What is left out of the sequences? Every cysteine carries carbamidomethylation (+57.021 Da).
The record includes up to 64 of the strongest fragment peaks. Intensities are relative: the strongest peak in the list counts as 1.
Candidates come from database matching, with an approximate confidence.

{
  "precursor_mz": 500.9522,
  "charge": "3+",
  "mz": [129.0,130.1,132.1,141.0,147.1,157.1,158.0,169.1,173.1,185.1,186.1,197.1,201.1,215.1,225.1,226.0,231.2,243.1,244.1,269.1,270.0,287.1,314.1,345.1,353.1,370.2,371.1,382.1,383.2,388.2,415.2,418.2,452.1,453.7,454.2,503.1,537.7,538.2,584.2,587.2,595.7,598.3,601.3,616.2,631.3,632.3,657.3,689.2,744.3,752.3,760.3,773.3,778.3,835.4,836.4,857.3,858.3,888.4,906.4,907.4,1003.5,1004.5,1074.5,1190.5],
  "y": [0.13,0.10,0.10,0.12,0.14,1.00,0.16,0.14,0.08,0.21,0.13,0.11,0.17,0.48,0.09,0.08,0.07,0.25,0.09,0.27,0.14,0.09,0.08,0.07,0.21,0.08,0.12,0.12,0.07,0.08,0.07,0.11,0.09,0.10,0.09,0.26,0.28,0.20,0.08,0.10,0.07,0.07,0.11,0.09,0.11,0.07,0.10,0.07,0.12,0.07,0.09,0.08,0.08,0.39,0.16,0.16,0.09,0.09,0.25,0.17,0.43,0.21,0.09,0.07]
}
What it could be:
1) AIEIAPAGFKDQIK (0.99)
Molecular formula: C69H113N17O20
Monoisotopic mass: 1499.8348 Da
From protein: Tetratricopeptide TPR_2 (Tery_2395, Q112G1)
Protein's organism: Trichodesmium erythraeum
Observed mass: 1499.835 Da
Explained peaks:
  147.1 y1
  388.2 y3
  503.1 y4
  631.3 y5
  778.3 y6
  835.4 y7
  418.2 y7^2+
  906.4 y8
  453.7 y8^2+
  1003.5 y9
  1074.5 y10
  537.7 y10^2+
  185.1 b2
  314.1 b3
  129.0 y1-18
  243.1 y2-17
  370.2 y3-18
  760.3 y6-18
  888.4 y8-18
  157.1 a2
  836.4 y7 13C
  907.4 y8 13C
  1004.5 y9 13C

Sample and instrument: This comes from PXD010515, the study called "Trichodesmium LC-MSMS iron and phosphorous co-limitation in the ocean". The analysed material came from Trichodesmium erythraeum IMS101. Sample details: strain: IMS101. Proteins were cut into peptides with trypsin. The instrument in this experiment was Orbitrap Fusion. The fragment scans are low resolution (about ±0.5 m/z).